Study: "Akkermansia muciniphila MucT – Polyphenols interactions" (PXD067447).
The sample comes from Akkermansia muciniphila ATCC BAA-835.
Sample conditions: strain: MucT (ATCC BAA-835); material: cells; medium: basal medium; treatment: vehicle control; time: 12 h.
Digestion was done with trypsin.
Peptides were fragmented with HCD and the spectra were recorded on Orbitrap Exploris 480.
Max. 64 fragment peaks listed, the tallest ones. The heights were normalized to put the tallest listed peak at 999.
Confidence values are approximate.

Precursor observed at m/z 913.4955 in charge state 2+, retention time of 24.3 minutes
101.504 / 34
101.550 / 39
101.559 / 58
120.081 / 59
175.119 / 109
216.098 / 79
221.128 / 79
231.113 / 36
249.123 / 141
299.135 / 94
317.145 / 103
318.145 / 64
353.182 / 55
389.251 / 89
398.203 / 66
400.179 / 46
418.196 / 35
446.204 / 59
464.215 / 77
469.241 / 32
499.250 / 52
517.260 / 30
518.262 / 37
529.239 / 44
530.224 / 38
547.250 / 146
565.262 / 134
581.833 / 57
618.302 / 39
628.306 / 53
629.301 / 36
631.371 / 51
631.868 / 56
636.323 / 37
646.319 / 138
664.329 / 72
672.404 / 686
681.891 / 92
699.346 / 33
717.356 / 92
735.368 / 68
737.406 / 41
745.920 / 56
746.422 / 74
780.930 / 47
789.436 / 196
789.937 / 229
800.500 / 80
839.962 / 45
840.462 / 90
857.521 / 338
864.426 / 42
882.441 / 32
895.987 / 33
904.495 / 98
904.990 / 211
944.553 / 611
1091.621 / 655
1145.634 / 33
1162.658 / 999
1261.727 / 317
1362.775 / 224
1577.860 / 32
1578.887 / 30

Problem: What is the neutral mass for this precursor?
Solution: The expression (m/z − 1.00728) × 2 evaluates to 1824.976 Da.

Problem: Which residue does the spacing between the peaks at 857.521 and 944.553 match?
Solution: The observed gap, 87.032, agrees with the residue mass of serine (S), 87.032.

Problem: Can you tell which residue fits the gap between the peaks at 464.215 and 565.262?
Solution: The gap comes to 101.047. The residue that fits is threonine (T), residue mass 101.048.

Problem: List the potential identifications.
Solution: {"FTSQTVAFSGKPSVTIR": "very high, 99%"}

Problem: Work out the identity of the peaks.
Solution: y11 1162.66, y6 672.40, y10 1091.62, y9 944.55, y8 857.52, y12 1261.73, y15++ isotope 789.94, y13 1362.78, parent-H2O++ isotope 904.99, y15++ 789.44, b5-H2O 547.25, b2 249.12, b6-H2O 646.32, b5 565.26, y1 175.12, int TSQ 317.15, parent-H2O++ 904.50, int TSQ-H2O 299.14, b7-H2O 717.36, y13++ 681.89, y16++ isotope 840.46, y3 389.25, y7 800.50, int SQ 216.10, a2 221.13, b4 464.22, y14++ isotope 746.42, b6 664.33, b7 735.37, b3-H2O 318.15, Imm-F 120.08, b4-H2O 446.20, y11++ 581.83, y12++ isotope 631.87, y14++ 745.92, y12++ 631.37, y15-NH3++ 780.93, y16++ 839.96, b8-H2O 864.43, y14-NH3++ 737.41, b2-H2O 231.11, int TSQT 418.20, y11-NH3 1145.63, y15 1577.86, b8 882.44

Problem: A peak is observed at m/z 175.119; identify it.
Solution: The ion at m/z 175.119 is y1, corresponding to the last residue (R), charge 1+.

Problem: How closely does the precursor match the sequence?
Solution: Theory gives m/z 913.4940; the error is then +1.7 ppm.

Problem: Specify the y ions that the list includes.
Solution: y1, y3, y6, y7, y8, y9, y10, y11, y12, y13, y14, y15 and y16.

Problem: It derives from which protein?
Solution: Hyalurononglucosaminidase (Amuc_0052, B2ULA9), residues 37 to 53.